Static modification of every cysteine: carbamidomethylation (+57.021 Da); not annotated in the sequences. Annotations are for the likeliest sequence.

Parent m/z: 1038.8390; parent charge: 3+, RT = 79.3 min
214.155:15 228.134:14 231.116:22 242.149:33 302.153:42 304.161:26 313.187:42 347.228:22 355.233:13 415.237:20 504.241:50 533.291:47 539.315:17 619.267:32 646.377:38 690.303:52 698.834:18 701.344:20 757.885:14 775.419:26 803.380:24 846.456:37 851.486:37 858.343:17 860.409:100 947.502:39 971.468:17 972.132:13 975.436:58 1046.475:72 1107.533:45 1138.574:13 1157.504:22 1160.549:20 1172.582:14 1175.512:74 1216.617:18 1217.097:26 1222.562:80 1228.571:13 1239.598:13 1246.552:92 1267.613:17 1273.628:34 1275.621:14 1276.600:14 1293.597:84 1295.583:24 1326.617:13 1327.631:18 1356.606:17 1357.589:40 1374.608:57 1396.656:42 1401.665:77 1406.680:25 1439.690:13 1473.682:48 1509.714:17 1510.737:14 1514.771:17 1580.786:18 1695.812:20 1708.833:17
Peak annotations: 347.228 = y3; 533.291 = y5; 646.377 = y6; 775.419 = y7; 846.456 = y8; 947.502 = y9; 1107.533 = y10; 1222.562 = y11; 1293.597 = y12; 1406.680 = y13; 1401.665 = y24^2; 313.187 = b3; 851.486 = b7; 1708.833 = b14
First choice: LAQPVWRPPEFEEELADCTAELGETVK
Estimated probability: 90%
Modified residues: only the fixed ones
Error: -2.1 ppm
Matched intensity: 30%
Bonds covered: 12 of 26
Protein match: Obscurin (Obscn, A2AAJ9)
Protein positions: 6955-6981
Species: Mus musculus
Residues the ladder does not order: L1-Q3, P4-R7, P8-E14, G23-E24, T25-K27
Likely also present: MVALMQEKNDLQLQVQAEADGLADAEER, 3+, precursor 1039.17. Ions: 231.116 = b2; 302.153 = b3; 304.161 = y2; 415.237 = b4; 504.241 = y4; 619.267 = y5; 690.303 = y6; 803.380 = b7; 860.409 = y8; 975.436 = y9; 1046.475 = y10; 1160.549 = b10; 1175.512 = y11; 1246.552 = y12; 1273.628 = b11; 1374.608 = y13; 1473.682 = y14; 1514.771 = b13

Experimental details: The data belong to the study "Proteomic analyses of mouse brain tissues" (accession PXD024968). Sample organism: Mus musculus. Digested with trypsin. The measurements used Q Exactive HF as the mass spectrometer and HCD for fragmentation.